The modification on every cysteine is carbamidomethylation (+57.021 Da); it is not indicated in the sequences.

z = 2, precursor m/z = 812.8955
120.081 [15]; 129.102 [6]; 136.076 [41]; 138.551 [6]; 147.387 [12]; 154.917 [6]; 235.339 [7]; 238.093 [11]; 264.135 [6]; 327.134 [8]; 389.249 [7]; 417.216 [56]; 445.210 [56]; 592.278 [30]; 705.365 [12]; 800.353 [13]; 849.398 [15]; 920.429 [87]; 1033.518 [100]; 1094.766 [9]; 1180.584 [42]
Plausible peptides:
1. [Glu->pyro-Glu]-EYGLFLASEEDNKK (prob. 40%)
Measured neutral mass: 1623.776 Da
Ions assigned: 389.249 (y3+ +NKK), 849.398 (y7+), 920.429 (y8+ +A), 1033.518 (y9+ +L), 1180.584 (y10+ +F), 445.210 (b4+), 592.278 (b5+ +F), 705.365 (b6+ +L), 129.102 (y1-H2O+), 417.216 (a4+), 120.081 (imm. F), 136.076 (imm. Y)

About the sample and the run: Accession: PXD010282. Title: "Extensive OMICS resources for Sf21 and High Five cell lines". The study's record names Spodoptera frugiperda and Trichoplusia ni. Sample conditions: strain: High Five; material: cells; extract: tryptic peptides, high pH reversed-phase prefractionated; method: MaxQuant Andromeda peak list, HCD FTMS. Digestion protease: trypsin. Processing: isotope clusters collapsed and converted to charge 1; other peaks left as measured.